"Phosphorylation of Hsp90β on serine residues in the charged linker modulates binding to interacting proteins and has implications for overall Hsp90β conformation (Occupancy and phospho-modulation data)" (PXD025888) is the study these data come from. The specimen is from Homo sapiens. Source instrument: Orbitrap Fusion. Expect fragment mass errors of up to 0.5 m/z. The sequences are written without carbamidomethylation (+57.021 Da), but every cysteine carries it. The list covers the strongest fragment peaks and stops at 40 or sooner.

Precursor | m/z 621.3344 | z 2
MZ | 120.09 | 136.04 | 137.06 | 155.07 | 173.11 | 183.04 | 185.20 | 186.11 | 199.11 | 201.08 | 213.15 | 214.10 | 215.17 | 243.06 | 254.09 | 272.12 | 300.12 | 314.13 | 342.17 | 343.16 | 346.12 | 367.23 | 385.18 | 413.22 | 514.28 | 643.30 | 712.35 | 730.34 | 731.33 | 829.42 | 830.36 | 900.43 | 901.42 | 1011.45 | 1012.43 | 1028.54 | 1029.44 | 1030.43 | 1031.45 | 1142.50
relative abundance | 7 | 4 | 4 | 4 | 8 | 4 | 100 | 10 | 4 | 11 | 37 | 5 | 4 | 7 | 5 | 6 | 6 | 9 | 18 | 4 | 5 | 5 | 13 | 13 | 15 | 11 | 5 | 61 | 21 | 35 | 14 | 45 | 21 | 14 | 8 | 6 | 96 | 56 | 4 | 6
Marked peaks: y2 +SR[+10.0083] 272.12, y3 +L 385.18, y4 +E 514.28, y5 +E 643.30, y6 +S 730.34, y7 +V 829.42, y8 +A 900.43, y9 +E 1029.44, y10 +I 1142.50, b2 +VI 213.15, b3 +E 342.17, b4 +A 413.22, y2-H2O 254.09, y3-H2O 367.23, y6-H2O 712.35, y9-H2O 1011.45, a3 314.13, y1 or a2 185.20, y6 M+1 731.33, y7 M+1 830.36, y8 M+1 901.42, y9 M+1 1030.43
Possible peptides:
  VIEAVSEELSR[+10.0083] (99%)
Modified residues: a heavy SILAC label on R11 | Chemical formula: C46[13C]6H90N10[15N]4O20 | Precursor error: +0.3 ppm | Bonds covered: 9 of 10 | Protein: Exocyst complex component 2 (EXOC2, Q96KP1) | Residues: 828-838 | Taxon: Homo sapiens | Precursor neutral mass: 1240.654 Da